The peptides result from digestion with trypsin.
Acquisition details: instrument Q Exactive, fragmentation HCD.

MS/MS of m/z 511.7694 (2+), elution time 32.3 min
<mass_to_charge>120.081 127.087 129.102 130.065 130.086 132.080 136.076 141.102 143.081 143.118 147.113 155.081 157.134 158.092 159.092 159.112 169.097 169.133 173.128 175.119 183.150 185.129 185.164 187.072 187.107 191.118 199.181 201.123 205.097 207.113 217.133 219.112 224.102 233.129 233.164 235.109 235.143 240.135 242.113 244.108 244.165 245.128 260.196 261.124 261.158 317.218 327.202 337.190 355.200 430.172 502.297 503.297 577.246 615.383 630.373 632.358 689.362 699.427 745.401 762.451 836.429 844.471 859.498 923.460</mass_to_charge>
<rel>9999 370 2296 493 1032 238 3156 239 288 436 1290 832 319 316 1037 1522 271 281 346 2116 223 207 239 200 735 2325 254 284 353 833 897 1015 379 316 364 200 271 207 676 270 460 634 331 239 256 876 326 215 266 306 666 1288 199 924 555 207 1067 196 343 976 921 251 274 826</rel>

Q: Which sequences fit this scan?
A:
  VSFGEWGLK: almost certain, 99%

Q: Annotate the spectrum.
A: y1 at 147.113, y2 at 260.196, y3 at 317.218, y4 at 503.297, y6 at 689.362, y7 at 836.429, y8 at 923.460, b2 at 187.107, y1-H2O at 129.102, y1-NH3 at 130.086, b2-H2O at 169.097, a2 at 159.112, internal-GE at 187.072, internal-FG at 205.097, internal-SF-CO at 207.113, internal-SF at 235.109, internal-WG at 244.108, internal-GEWG at 430.172, imm(F) at 120.081, imm(W) at 159.092

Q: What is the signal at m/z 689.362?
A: The signal at m/z 689.362 corresponds to y6, namely the last 6 residues (GEWGLK), charge 1+.

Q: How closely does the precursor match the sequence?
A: We calculate m/z 511.7689, so the error is +0.9 ppm.